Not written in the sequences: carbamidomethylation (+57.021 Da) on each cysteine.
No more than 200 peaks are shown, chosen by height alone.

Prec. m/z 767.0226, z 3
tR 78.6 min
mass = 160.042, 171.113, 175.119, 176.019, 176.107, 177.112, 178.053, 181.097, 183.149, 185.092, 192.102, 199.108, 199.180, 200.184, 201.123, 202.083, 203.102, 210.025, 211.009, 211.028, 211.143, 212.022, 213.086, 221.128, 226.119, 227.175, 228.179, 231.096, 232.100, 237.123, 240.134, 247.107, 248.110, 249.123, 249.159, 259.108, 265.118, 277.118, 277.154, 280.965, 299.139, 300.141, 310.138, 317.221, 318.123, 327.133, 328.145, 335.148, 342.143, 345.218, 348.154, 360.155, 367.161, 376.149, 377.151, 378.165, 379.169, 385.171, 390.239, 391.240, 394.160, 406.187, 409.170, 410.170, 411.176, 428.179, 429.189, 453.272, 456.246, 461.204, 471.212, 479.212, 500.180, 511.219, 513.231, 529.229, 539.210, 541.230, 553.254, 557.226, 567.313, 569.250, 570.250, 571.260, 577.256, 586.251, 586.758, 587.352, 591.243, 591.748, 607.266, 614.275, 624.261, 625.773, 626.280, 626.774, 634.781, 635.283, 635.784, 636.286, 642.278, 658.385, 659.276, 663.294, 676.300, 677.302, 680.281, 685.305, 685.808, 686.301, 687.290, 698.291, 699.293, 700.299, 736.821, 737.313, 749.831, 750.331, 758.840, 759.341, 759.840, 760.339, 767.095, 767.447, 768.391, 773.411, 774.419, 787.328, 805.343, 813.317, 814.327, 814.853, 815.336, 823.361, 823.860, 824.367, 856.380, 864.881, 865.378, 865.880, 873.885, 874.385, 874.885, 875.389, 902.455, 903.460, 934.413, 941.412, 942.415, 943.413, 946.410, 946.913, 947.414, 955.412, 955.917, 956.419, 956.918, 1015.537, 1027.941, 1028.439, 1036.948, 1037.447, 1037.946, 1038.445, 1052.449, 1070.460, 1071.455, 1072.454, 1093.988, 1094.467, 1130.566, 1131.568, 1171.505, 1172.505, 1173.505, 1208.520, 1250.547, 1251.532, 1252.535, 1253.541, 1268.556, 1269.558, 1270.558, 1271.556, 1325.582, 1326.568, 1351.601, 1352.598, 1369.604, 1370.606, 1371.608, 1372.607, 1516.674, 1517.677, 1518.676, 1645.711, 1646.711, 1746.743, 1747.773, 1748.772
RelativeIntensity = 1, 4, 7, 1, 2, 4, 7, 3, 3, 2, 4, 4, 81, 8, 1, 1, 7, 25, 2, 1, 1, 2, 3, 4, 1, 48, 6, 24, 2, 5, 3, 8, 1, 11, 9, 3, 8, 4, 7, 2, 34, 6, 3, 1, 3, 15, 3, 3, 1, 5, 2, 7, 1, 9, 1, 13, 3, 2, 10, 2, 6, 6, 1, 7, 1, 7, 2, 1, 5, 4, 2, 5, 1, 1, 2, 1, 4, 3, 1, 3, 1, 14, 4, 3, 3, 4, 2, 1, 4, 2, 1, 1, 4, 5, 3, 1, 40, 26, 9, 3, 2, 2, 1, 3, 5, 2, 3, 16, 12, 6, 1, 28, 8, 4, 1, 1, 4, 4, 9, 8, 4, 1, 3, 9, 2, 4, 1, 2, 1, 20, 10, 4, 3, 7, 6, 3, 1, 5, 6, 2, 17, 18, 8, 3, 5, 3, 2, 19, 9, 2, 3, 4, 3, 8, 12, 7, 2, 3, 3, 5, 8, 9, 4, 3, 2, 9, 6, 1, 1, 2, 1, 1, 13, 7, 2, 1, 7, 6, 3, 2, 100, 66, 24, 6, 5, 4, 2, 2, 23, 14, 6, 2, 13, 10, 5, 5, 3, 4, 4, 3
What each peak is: y1 at 175.119 | y2 at 335.148 | y3 at 406.187 | y4 at 569.250 | y5 at 698.291 | y6 at 813.317 | y7 at 941.412 | y7^2+ at 471.212 | y8 at 1070.460 | y9 at 1171.505 | y9^2+ at 586.251 | y10 at 1268.556 | y10^2+ at 634.781 | y11 at 1369.604 | y11^2+ at 685.305 | y12 at 1516.674 | y12^2+ at 758.840 | y13 at 1645.711 | y13^2+ at 823.361 | y14^2+ at 873.885 | y15^2+ at 955.412 | y16^2+ at 1036.948 | b2 at 227.175 | b3 at 390.239 | y2-NH3 at 318.123 | y5-H2O at 680.281 | y8-H2O at 1052.449 | y9-H2O^2+ at 577.256 | y10-H2O at 1250.547 | y10-NH3 at 1251.532 | y10-H2O^2+ at 625.773 | y11-H2O at 1351.601 | y11-H2O^2+ at 676.300 | y12-H2O^2+ at 749.831 | y13-NH3^2+ at 814.853 | y14-H2O^2+ at 864.881 | y14-NH3^2+ at 865.378 | y15-H2O^2+ at 946.410 | y16-H2O^2+ at 1027.941 | y16-NH3^2+ at 1028.439 | a2 at 199.180 | TP-CO internal at 171.113 | TP-H2O internal at 181.097 | TP internal at 199.108 | TE-CO internal at 203.102 | TE-H2O internal at 213.086 | FT-CO internal at 221.128 | TE internal at 231.096 | YT-CO internal at 237.123 | YT-H2O internal at 247.107 | FT internal at 249.123 | LY-CO internal at 249.159 | EF-H2O internal at 259.108 | YT internal at 265.118 | EF internal at 277.118 | LY internal at 277.154 | YY-CO internal at 299.139 | YY internal at 327.133 | TEF-H2O internal at 360.155 | YTE-H2O internal at 376.149 | TEF internal at 378.165 | YTE internal at 394.160 | YYT-H2O internal at 410.170 | YYT internal at 428.179 | PTEK internal at 456.246 | TEFT internal at 479.212 | YTEF internal at 541.230 | YYTE internal at 557.226 | a2 M+1 at 200.184 | b2 M+1 at 228.179 | TE internal M+1 at 232.100 | YT-H2O internal M+1 at 248.110 | YY-CO internal M+1 at 300.141 | YTE-H2O internal M+1 at 377.151 | TEF internal M+1 at 379.169 | b3 M+1 at 391.240 | YYT-H2O internal M+1 at 411.176 | y4 M+1 at 570.250 | y9^2+ M+1 at 586.758 | y10-H2O^2+ M+1 at 626.280 | y10^2+ M+1 at 635.283 | y10^2+ M+2 at 635.784 | y10^2+ M+3 at 636.286 | y11^2+ M+1 at 685.808 | y5 M+1 at 699.293 | y5 M+2 at 700.299 | y12-H2O^2+ M+1 at 750.331 | y12^2+ M+1 at 759.341 | y12^2+ M+2 at 759.840 | y12^2+ M+3 at 760.339 | y6 M+1 at 814.327 | y6 M+2 at 815.336 | y13^2+ M+1 at 823.860 | y13^2+ M+2 at 824.367 | y14-NH3^2+ M+1 at 865.880 | y14^2+ M+1 at 874.385 | y14^2+ M+2 at 874.885 | y14^2+ M+3 at 875.389 | y7 M+1 at 942.415 | y7 M+2 at 943.413 | y15-H2O^2+ M+1 at 946.913 | y15-H2O^2+ M+2 at 947.414 | y15^2+ M+1 at 955.917 | y15^2+ M+2 at 956.419 | y15^2+ M+3 at 956.918 | y16^2+ M+1 at 1037.447 | y16^2+ M+2 at 1037.946 | y16^2+ M+3 at 1038.445 | y8 M+1 at 1071.455 | y8 M+2 at 1072.454 | y9 M+1 at 1172.505 | y9 M+2 at 1173.505 | y10-NH3 M+1 at 1252.535 | y10-NH3 M+2 at 1253.541 | y10 M+1 at 1269.558 | y10 M+2 at 1270.558 | y10 M+3 at 1271.556 | y11-H2O M+1 at 1352.598 | y11 M+1 at 1370.606 | y11 M+2 at 1371.608 | y11 M+3 at 1372.607 | y12 M+1 at 1517.677 | y12 M+2 at 1518.676 | y13 M+1 at 1646.711
Leading candidate: LLYYTEFTPTEKDEYACR, high
PTMs: only the fixed ones
Calculated monoisotopic mass: 2298.0515 Da
Precursor error: -2.4 ppm
Share of listed intensity explained: 85%
From protein: Beta-2-microglobulin (B2M, P61769)
Organism: Homo sapiens
Cleavage: one end was not made by the enzyme

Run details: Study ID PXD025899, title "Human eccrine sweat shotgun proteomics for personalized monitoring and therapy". The origin of the sample is Homo sapiens. The sample: run type: pooled QC. Proteins were proteolysed with trypsin. Peptides were fragmented with HCD and the spectra were recorded on Q Exactive Plus.